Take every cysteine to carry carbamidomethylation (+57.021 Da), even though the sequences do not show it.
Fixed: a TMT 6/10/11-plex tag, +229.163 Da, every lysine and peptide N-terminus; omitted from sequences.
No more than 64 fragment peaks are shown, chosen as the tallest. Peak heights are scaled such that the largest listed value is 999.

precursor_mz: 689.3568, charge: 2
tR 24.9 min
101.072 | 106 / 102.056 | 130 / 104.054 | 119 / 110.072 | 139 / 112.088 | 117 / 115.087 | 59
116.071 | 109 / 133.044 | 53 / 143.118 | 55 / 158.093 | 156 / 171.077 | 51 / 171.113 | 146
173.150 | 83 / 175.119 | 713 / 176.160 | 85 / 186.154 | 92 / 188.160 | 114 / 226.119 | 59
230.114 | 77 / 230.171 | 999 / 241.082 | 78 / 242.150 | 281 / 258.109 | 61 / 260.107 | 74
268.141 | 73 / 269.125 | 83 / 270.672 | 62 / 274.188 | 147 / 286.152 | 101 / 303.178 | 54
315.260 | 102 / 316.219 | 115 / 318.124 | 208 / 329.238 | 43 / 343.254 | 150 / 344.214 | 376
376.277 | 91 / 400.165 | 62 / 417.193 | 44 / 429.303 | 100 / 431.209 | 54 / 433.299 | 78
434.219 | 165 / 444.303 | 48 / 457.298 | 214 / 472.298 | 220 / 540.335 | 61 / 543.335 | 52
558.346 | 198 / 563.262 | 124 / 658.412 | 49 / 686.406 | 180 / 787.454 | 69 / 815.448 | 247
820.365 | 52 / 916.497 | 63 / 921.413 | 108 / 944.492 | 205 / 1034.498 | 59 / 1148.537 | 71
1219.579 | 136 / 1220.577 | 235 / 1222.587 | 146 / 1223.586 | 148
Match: NLTQEEMQR [very high]
PTMs: only the fixed ones; Theoretical neutral mass: 1376.6921 Da; Precursor error: +5.0 ppm; Backbone bonds with an ion: 8 of 8; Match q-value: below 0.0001; From protein: Eukaryotic translation initiation factor 3 subunit A (Eif3a, P23116); Neutral mass: 1376.699 Da; Stretches of unproven order: none
Peak identities: 101.07 [immonium Q] | 102.06 [immonium E] | 104.05 [immonium M] | 112.09 [immonium R-NH3] | 158.09 [y1-NH3+] | 175.12 [y1+] | 230.17 [whole tag] | 286.15 [y2-NH3+] | 303.18 [y2+] | 316.22 [a1+] | 344.21 [b1+] | 417.19 [y3-NH3+] | 429.30 [a2+] | 434.22 [y3+] | 457.30 [b2+] | 540.34 [b3-H2O+] | 558.35 [b3+] | 563.26 [y4+] | 658.41 [a4+] | 686.41 [b4+] | 787.45 [a5+] | 815.45 [b5+] | 820.37 [y6+] | 916.50 [a6+] | 921.41 [y7+] | 944.49 [b6+] | 1034.50 [y8+]

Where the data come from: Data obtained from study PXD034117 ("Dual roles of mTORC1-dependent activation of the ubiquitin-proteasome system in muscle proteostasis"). Sample source (organism): Mus musculus. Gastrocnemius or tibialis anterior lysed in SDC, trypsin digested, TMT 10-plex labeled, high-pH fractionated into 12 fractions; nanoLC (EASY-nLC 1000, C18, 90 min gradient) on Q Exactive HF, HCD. The sample: material: skeletal muscle. The enzyme used for digestion was trypsin. The measurements were made on Q Exactive HF.